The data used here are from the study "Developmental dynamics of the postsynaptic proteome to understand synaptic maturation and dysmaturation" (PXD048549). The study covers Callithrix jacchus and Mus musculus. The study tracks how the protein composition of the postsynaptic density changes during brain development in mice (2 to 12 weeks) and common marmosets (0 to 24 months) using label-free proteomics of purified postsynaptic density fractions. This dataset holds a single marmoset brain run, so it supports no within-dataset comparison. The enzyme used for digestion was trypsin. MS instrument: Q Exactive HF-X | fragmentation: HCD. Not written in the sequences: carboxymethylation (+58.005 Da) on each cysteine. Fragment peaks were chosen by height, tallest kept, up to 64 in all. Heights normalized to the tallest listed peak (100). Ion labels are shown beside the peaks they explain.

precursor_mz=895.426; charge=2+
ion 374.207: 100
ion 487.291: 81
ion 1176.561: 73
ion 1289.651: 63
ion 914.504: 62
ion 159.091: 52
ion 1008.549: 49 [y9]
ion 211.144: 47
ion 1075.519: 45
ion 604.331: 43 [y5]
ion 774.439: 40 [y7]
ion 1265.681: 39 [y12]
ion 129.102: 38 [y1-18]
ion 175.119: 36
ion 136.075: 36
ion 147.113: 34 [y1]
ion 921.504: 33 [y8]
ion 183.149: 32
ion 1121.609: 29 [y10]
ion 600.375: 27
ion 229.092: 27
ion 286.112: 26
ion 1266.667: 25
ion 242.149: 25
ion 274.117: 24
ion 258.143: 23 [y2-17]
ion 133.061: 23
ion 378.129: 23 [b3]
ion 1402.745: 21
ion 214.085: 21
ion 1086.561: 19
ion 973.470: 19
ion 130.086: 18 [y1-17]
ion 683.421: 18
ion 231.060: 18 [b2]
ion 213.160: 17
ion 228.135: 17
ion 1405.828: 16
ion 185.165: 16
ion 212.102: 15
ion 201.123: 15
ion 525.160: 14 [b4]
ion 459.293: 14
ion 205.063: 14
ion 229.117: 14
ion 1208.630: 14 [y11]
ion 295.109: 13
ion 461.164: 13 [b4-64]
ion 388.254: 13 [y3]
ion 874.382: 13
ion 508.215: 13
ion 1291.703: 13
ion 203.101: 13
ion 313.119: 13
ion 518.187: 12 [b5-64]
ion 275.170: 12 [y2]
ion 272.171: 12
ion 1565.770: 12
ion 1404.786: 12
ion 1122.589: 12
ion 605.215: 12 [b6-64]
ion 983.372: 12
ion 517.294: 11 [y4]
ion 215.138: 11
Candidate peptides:
- N[+0.9840]DFM[+15.9949]GSLSFGISELQK: fairly high, 85%
- another sequence or form: very low, 15%
Formula: C78H120N18O28S | Share of listed intensity explained: 29% | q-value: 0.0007